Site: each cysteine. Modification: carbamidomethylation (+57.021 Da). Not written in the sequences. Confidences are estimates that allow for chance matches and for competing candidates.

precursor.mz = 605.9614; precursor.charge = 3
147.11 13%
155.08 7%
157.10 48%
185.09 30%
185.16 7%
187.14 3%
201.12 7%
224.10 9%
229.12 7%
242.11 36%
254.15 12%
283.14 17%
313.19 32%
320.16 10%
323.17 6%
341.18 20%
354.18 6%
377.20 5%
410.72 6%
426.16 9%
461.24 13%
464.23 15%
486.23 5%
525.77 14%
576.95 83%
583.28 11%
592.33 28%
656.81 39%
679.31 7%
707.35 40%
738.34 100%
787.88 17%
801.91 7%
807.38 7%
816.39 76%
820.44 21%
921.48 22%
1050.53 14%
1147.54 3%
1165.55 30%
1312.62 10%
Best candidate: SPGVYFDETIDKSTEK (0.99)
Precursor error: +2.7 ppm; Share of listed intensity explained: 96%; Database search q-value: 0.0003; From protein: DNA-directed RNA polymerase subunit beta (rpoB, P60281); Residues: 173-188; Organism: Mycolicibacterium smegmatis; Measured neutral mass: 1814.862 Da; Residues the ladder does not order: T14-E15
Matched peaks: [(147.11, "y1"), (155.08, "int(PG)"), (157.10, "a2"), (185.09, "b2"), (201.12, "int(ID-CO)"), (224.10, "b3-H2O"), (229.12, "int(ID)"), (242.11, "b3"), (254.15, "int(PGV)"), (313.19, "a4"), (320.16, "int(GVY)"), (323.17, "b4-H2O"), (341.18, "b4"), (354.18, "y6++"), (377.20, "y3"), (410.72, "y7++"), (426.16, "int(YFD)"), (461.24, "y8++"), (464.23, "y4"), (486.23, "b5-H2O"), (525.77, "y9++"), (576.95, "y15+++"), (583.28, "y10++"), (592.33, "y5"), (656.81, "y11++"), (679.31, "int(PGVYFD)"), (707.35, "y6"), (738.34, "y12++"), (787.88, "y13++"), (807.38, "y14-H2O++"), (816.39, "y14++"), (820.44, "y7"), (921.48, "y8"), (1050.53, "y9"), (1147.54, "y10-H2O"), (1165.55, "y10"), (1312.62, "y11")]

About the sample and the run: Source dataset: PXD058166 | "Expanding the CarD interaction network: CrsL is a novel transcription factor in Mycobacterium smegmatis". The sample derives from Mycolicibacterium smegmatis. Anti-FLAG M2 resin immunoprecipitation from lysates, elution with 3x FLAG peptide, tryptic digestion; nanoLC on Acclaim PepMap100 50 cm column coupled to Orbitrap Fusion Lumos, label-free. The sample: material: cells; genotype: ApeB-FLAG; treatment: anhydrotetracycline induction; dose: 10 ng/mL anhydrotetracycline; time: exponential phase (6 h); medium: Middlebrook 7H9 with 0.2% glycerol and 0.05% Tween 80; extract: anti-FLAG immunoprecipitation eluate. Proteolysis was carried out with trypsin. Run on Orbitrap Fusion Lumos, fragmented with HCD.